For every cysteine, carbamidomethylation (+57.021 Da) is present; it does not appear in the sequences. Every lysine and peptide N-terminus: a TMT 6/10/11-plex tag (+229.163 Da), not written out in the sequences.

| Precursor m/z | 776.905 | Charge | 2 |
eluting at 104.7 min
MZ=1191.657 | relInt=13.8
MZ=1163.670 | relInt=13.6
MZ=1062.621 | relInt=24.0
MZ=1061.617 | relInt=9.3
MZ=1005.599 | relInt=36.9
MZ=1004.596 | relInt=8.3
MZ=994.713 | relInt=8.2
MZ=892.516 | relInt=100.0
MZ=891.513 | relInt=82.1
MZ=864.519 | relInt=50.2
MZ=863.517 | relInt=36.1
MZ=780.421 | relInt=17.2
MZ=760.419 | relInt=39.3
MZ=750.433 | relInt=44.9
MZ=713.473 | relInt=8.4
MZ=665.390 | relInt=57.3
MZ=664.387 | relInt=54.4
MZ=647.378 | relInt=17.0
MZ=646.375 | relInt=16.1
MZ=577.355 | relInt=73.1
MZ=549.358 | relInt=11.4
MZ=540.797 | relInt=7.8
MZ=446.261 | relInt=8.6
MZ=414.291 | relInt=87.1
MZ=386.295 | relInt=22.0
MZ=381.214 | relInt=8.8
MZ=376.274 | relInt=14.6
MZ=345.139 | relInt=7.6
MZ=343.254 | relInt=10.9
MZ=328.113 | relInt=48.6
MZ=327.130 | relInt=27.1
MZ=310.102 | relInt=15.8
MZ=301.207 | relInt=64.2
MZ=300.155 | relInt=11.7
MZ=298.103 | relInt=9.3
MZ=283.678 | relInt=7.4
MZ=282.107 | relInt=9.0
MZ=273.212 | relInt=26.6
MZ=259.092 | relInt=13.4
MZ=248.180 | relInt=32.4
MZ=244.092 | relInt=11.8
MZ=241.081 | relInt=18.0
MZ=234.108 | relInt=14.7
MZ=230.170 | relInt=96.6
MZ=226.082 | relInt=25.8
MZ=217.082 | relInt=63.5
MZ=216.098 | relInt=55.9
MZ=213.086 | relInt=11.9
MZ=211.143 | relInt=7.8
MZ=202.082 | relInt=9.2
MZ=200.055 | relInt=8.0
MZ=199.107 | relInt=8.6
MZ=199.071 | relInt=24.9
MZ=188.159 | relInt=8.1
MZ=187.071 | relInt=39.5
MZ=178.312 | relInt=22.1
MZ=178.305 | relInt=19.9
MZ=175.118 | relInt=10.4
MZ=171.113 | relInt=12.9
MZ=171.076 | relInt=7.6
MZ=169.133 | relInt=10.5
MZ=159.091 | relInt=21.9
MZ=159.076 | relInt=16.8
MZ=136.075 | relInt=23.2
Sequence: ALYSNILGEENT (99%)
Calculated monoisotopic mass: 1551.7983 Da; Share of listed intensity explained: 47%; Backbone bonds with an ion: 8 of 11; Source protein: Solute carrier family 25 member 3 (Slc25a3, Q8VEM8); Position in protein: 141-152; Measured neutral mass: 1551.795 Da; Stretches of unproven order: N5-I6, N11-T12
Peak labels: 230.170 cleaved tag; 414.291 b2; 891.513 b6; 577.355 b3; 301.207 b1; 217.082 y2-NH3; 216.098 y2-H2O; 664.387 b4; 760.419 b5-H2O; 863.517 a6; 273.212 a1; 136.075 imm. Y; 386.295 a2; 646.375 b4-H2O; 234.108 y2; 300.155 internal LGE; 549.358 a3; 1061.617 b8; 1004.596 b7; 345.139 y3-H2O

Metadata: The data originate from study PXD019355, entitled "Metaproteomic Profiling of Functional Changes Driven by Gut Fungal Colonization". The sample derives from Mus musculus. Sample conditions: material: jejunal tissue. The protein sample was treated with trypsin for digestion. Which instrument and fragmentation? Orbitrap Fusion Lumos and HCD.